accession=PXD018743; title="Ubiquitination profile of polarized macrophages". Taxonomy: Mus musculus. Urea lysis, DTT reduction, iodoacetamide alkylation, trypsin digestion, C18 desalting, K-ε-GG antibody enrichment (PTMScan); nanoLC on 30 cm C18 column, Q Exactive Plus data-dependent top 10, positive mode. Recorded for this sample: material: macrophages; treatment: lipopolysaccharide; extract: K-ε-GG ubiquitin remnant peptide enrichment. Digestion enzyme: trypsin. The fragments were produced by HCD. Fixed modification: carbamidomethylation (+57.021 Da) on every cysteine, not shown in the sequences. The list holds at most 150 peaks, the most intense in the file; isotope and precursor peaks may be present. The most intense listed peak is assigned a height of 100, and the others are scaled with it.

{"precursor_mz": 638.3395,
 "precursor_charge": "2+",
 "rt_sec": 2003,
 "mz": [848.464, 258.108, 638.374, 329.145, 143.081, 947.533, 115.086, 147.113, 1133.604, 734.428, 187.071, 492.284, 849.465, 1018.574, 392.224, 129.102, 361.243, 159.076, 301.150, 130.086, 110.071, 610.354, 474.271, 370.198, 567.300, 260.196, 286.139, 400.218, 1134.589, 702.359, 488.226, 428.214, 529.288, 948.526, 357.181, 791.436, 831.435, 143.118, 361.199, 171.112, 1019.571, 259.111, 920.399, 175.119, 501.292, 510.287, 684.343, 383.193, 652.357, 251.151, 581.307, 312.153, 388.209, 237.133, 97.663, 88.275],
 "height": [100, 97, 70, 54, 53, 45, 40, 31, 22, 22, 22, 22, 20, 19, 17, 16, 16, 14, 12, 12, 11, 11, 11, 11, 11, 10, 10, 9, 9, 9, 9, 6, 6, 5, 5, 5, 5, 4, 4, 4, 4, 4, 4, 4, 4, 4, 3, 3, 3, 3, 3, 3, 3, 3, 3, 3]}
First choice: AADAVNK(+114.04)MTIK - 99%
Modifications: a diglycine remnant of ubiquitin on K7 | Mass error: -0.6 ppm | Backbone bonds with an ion: 9 of 10 | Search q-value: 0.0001 | Neutral mass: 1274.664 Da | Stretches of unproven order: none
Peak assignments:
115.086 → a2
129.102 → y1-H2O
130.086 → y1-NH3
143.081 → b2
143.118 → int AV-CO
147.113 → y1
159.076 → int AD-CO
171.112 → int AV
187.071 → int AD
258.108 → b3
259.111 → b3 iso1
260.196 → y2
286.139 → int DAV
301.150 → a4
329.145 → b4
361.243 → y3
400.218 → a5
428.214 → b5
474.271 → y7²⁺
488.226 → int NK(+114.04)M
492.284 → y4
567.300 → y9²⁺
734.428 → y5
831.435 → y6-NH3
848.464 → y6
849.465 → y6 iso1
947.533 → y7
1018.574 → y8
1019.571 → y8 iso1
1133.604 → y9